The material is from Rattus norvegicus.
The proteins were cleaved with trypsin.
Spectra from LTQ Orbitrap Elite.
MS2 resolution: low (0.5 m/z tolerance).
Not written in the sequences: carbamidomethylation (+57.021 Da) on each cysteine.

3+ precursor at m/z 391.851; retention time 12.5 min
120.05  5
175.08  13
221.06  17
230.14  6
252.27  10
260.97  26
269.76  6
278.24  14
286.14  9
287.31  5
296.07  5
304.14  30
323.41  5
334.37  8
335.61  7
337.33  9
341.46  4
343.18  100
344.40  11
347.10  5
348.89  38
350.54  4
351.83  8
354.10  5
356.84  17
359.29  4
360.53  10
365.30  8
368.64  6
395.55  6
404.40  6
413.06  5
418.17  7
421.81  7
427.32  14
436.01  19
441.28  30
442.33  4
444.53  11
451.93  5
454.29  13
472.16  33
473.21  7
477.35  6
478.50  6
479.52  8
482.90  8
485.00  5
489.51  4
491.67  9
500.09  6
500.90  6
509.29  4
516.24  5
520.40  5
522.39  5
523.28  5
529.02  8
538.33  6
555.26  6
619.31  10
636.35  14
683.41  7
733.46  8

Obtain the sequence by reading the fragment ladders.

Precursor at m/z 391.851 and 3+, hence neutral mass 1172.531 Da.

In the y series, reading runs from the C-terminus and begins at water plus a proton (19.018):
y1 175.08: +156.06 = R
y2 304.14: +129.06 = E
y3 441.28: +137.14 = H
y4 555.26: +113.98 = N
How far from the last y ion to MH+? 618.28 = residues left unassigned

b fragments, read from the N-terminus, starting with one proton (1.007):
b2 286.14: +285.13 = tentatively E + R, or V + W, order unknown
b3 343.18: +57.04 = G
b4 472.16: +128.98 = E
b5 619.31: +147.15 = F
b6 733.46: +114.15 = N
Spacing between the final b ion and MH+ minus water: 422.07 = residues left unassigned

These steps get as far as {285.13}GEFNHER, leaving the gaps open.

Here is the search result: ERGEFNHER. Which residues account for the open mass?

- ER: calculated 285.144, observed 285.13
Peptide mass: 1172.532 Da (calculated).

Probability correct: 0.99
Matched peaks:
120.05	imm F
175.08	y1
221.06	y3²⁺
278.24	y4²⁺
286.14	b2
304.14	y2
343.18	b3
348.89	y8³⁺
351.83	y5²⁺
436.01	b7²⁺ or y7-H2O²⁺
441.28	y3
442.33	y3 iso1
444.53	y7²⁺
472.16	b4
473.21	b4 iso1
491.67	b8-NH3²⁺ or b8-H2O²⁺
555.26	y4
619.31	b5
733.46	b6